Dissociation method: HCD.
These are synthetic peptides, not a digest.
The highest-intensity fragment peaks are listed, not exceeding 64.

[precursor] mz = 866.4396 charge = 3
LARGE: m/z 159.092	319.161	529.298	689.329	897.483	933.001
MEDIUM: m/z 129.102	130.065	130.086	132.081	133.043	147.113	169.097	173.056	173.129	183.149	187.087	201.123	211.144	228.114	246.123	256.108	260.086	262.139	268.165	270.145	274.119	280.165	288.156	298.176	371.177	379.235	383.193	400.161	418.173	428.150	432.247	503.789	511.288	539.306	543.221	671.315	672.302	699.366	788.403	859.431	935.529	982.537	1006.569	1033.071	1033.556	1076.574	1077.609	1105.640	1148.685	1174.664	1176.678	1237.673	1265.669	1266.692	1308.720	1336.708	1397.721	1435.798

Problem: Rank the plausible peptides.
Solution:
* GDSWSTVAPLSVPRDAVAVC[Carbamidomethyl]PLGDK (prob. 99%)

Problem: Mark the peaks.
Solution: y1-H2O at 129.102; y1-NH3 at 130.086; imm(C(cam)) at 133.043; y1 at 147.113; imm(W) at 159.092; int(AP) at 169.097; b2 at 173.056; int(TV-CO) at 173.129; int(PL-CO) at 183.149; int(TV) at 201.123; int(PL) at 211.144; int(SW-CO) at 246.123; int(SW-H2O) at 256.108; b3 at 260.086; y2 at 262.139; int(VAP) at 268.165; int(STV-H2O) at 270.145; int(SW) at 274.119; int(PLS-H2O) at 280.165; int(STV) at 288.156; int(PLS) at 298.176; y3 at 319.161; int(C[Carbamidomethyl]PL) at 371.177; int(PLGD) at 383.193; y4 at 432.247; y5-H2O at 511.288; y5 at 529.298; y6-H2O at 671.315; y6-NH3 at 672.302; y6 at 689.329; y13^2 at 699.366; y7 at 788.403; y8 at 859.431; y17^2 at 897.483; y18^2 at 933.001; y19^2 at 982.537; y21^2 at 1076.574; y13 at 1397.721

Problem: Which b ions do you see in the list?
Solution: b2 and b3.

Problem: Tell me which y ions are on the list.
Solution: y1, y2, y3, y4, y5, y6, y7, y8, y13, y17, y18, y19 and y21.

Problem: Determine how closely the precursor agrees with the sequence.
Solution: Against the calculated m/z of 866.4391, the error is +0.6 ppm.